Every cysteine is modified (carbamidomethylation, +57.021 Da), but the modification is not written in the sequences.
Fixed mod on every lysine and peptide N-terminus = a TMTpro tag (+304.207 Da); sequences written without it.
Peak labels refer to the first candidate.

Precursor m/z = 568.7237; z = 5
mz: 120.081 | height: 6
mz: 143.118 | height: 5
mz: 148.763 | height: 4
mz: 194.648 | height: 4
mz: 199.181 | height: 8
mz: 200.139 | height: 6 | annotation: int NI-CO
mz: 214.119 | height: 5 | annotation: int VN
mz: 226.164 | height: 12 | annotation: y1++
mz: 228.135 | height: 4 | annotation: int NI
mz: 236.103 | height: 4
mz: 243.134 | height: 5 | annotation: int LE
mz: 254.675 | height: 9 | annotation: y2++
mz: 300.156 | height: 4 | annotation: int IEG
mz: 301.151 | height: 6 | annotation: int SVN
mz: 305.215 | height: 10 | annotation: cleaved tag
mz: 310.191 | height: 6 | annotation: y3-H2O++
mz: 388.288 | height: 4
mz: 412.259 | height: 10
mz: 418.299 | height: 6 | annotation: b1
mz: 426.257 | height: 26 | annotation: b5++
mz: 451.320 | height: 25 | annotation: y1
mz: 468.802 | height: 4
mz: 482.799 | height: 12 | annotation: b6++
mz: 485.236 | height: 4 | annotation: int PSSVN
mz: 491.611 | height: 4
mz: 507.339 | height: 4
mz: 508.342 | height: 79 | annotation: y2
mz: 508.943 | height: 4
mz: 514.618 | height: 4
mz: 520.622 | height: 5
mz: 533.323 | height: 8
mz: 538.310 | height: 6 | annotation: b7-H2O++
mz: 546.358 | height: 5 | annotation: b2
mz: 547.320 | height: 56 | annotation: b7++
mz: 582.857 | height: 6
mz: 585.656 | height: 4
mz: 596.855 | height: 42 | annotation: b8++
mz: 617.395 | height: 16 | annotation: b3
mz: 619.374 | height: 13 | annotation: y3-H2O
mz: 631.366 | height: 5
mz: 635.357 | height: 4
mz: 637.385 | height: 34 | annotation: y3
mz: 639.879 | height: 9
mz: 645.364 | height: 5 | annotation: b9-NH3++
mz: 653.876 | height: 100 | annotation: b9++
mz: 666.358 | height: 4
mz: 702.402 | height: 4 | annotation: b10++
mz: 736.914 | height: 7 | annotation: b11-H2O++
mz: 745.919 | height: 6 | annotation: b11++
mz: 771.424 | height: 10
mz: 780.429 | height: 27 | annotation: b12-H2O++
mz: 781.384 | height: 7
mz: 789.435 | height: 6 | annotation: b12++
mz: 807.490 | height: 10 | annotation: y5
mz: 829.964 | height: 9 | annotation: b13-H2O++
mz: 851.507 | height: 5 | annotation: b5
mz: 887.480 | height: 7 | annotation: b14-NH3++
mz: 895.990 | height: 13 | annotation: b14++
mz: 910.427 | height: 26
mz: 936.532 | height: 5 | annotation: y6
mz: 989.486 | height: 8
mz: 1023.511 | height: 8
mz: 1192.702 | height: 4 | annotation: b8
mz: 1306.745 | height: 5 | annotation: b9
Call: IQAPHLEVNPSSVNIEGLEGK - 0.99
Calculated monoisotopic mass: 2838.5737 Da | Error: +3.0 ppm | Backbone bonds with an ion: 17 of 20 | Organism: Mus musculus | Peptide ends: one end was not made by the enzyme | Order not shown by the fragments: P4-H5, V13-N14, G17-L18

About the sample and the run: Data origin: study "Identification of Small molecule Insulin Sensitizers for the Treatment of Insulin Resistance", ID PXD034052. The sample was sourced from Mus musculus. Sample conditions: multiplex: pooled TMTpro-16plex channels of mixed experimental conditions. Proteins were digested with trypsin. Instrument used: Orbitrap Eclipse. Fragmentation used: HCD.